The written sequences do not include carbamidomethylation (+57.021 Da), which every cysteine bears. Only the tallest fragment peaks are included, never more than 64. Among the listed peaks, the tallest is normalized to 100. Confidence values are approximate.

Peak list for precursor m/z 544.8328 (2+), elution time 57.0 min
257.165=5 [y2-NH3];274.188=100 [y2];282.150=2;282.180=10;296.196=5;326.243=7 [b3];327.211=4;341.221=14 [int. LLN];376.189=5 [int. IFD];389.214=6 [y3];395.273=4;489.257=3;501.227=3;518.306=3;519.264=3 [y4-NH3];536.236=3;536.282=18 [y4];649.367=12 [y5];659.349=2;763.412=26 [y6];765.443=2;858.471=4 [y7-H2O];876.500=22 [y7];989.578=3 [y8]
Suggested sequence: VLLNIFDVR (0.99)
Modified residues: none; Formula: C51H85N13O13; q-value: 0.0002; Neutral mass: 1087.651 Da; Order not shown by the fragments: V8-R9

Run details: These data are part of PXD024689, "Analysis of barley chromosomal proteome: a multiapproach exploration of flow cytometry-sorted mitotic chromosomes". Organism: Hordeum vulgare. Proteins were digested with trypsin. The experiment used maXis as its mass spectrometer.